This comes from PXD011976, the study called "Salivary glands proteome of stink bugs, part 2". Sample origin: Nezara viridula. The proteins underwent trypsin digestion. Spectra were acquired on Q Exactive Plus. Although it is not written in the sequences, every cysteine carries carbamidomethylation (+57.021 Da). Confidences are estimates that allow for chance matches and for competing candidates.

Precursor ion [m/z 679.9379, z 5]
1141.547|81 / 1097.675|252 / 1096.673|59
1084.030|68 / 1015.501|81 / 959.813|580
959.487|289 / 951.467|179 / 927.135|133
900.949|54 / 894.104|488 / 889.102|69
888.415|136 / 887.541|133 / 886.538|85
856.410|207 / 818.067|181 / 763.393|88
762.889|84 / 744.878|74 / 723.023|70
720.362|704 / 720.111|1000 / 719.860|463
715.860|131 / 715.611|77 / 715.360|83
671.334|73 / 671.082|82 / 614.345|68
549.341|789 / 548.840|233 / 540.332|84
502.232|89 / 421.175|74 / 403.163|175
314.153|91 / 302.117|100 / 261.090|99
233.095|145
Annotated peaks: y12^2 (762.889), y14^2 +FE (900.949), y15^2 +T (951.467), y16^2 +Q (1015.501), y17^2 +H (1084.030), y17^3 (723.023), y18^2 +D (1141.547), y20^3 +GI (818.067), y21^3 +D (856.410), y22^3 +I (894.104), y23^3 +V (927.135), b4 (421.175), b3-H2O (302.117), b4-H2O (403.163), b5-H2O (502.232), y12^2 M+1 (763.393)
Suggested sequence: STMTVPVIDGIDHQTFEVRPVYQEGHHFR
Chance of being right: 0.90
PTMs: none
Elemental formula: C151H227N43O45S
Mass error: +0.4 ppm
Taxon: Nezara viridula